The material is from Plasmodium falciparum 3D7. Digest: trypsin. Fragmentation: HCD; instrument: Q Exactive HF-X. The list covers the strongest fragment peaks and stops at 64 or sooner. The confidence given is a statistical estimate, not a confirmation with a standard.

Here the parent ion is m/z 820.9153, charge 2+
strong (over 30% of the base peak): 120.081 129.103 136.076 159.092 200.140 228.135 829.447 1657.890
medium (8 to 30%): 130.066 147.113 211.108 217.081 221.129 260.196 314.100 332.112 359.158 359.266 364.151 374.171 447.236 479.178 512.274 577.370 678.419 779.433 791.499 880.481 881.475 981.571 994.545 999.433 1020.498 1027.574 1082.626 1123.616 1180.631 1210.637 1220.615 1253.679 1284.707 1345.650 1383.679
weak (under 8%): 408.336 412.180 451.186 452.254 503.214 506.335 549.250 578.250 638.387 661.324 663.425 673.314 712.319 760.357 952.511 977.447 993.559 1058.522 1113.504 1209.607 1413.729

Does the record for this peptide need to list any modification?
Yes. On the peptide: oxidation to kynurenine on W8.

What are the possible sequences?
GNSEGNTW(+3.99)LTAFVLK
Certainty: probable, 90%

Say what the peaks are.
m/z 147.113: y1
m/z 260.196: y2
m/z 359.266: y3
m/z 506.335: y4
m/z 577.370: y5
m/z 678.419: y6
m/z 791.499: y7
m/z 981.571: y8
m/z 1082.626: y9
m/z 1253.679: y11
m/z 129.103: y1-H2O
m/z 120.081: imm(F)
m/z 159.092: imm(W)

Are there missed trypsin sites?
No site was missed.

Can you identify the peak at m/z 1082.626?
Peak m/z 1082.626 -> y9: the last 9 residues (TWLTAFVLK), charge 1+.

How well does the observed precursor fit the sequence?
The calculated m/z equals 820.9176; accordingly, the error equals -2.8 ppm.

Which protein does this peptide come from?
Alpha-2-macroglobulin (A2M, Q7SIH1, Bos taurus), residues 1070 to 1084.